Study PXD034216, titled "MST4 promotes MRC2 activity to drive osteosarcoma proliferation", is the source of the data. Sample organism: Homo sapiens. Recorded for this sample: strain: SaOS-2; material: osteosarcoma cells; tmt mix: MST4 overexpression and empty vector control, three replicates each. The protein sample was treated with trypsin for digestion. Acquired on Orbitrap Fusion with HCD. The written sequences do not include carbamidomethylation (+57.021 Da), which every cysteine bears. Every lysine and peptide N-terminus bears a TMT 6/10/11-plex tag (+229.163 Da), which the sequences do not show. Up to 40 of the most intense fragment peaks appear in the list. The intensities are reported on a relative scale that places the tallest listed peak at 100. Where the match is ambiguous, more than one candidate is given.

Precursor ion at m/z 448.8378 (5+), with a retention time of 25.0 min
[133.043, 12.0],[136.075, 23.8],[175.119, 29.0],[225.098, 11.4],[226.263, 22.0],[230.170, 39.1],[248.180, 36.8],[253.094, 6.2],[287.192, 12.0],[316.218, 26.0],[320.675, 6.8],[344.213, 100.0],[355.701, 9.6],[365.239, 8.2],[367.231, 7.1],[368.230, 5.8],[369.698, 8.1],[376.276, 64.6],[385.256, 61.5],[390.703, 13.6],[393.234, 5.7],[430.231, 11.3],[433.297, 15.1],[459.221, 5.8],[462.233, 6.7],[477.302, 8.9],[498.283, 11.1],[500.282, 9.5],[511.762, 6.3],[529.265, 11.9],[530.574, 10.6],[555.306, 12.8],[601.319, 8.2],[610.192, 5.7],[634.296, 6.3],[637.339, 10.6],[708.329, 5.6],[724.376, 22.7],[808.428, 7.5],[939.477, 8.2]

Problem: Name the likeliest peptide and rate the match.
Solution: GGPGGTPRPIEMHSHDPLR
ID confidence: very strong

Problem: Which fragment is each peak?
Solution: 175.119 y1; 385.256 y3; 500.282 y4; 637.339 y5; 724.376 y6; 287.192 b1; 344.213 b2; 498.283 b4; 555.306 b5; 368.230 y3-NH3; 316.218 a2; 225.098 internal HS; 253.094 internal HD; 230.170 intact tag

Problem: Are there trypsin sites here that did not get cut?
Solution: No site was missed.